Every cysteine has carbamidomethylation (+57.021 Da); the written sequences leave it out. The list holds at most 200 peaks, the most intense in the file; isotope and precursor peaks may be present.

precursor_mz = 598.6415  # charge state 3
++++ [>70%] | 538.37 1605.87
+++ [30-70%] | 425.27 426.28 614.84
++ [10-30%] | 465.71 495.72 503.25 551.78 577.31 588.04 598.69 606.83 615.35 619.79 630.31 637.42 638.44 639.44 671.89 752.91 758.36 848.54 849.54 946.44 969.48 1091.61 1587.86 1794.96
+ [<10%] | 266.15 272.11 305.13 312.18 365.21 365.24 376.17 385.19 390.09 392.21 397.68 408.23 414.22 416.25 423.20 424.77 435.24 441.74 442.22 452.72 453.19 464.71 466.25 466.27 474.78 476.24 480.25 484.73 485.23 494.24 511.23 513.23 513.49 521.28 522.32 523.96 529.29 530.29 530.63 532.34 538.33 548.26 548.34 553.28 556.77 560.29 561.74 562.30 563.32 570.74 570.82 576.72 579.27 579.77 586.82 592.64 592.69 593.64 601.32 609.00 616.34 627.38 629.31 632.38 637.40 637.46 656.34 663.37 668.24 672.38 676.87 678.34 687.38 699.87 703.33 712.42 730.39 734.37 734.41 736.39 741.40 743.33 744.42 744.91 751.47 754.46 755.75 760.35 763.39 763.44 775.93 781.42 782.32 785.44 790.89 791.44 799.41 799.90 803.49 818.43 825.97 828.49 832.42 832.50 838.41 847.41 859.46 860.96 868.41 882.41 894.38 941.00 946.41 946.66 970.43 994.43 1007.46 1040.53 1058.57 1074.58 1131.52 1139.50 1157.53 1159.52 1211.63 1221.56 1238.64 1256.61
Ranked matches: {"GMTYLHNEPNVIIHR": "99%"}
Formula: C79H124N24O22S | Error: -0.9 ppm | Share of listed intensity explained: 29% | From protein: Serine/threonine-protein kinase VIK (VIK, Q9XI87) | Protein positions: 270-284 | Neutral mass: 1792.903 Da
Peaks accounted for:
1605.87  y13+
425.27  y3+
614.84  y10++
1587.86  y13-H2O+
1091.61  y9+
619.79  b11-H2O++
946.44  b8+
637.42  y5+
752.91  y12++
751.47  y6+
1157.53  b10+
453.19  b4+
416.25  y7-NH3++
592.64  parent-H2O+++
424.77  y7++
464.71  b8-H2O++
570.74  b10-NH3++
1139.50  b10-H2O+
513.23  b9-H2O++
408.23  y3-NH3+
548.26  b5-H2O+
272.11  b3-H2O+
494.24  int LHNE
1211.63  y10-NH3+
312.18  y2+
1074.58  y9-NH3+
703.33  b6+

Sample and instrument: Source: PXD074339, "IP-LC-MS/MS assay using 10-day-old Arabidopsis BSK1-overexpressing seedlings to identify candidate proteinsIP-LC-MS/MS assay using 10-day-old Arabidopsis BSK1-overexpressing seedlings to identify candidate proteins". Sample: Arabidopsis thaliana. Sample details: material: seedlings; time: 10 days; extract: anti-GFP immunoprecipitation. Enzymatic digestion was performed using trypsin. Spectra from timsTOF Pro, fragmentation method CID.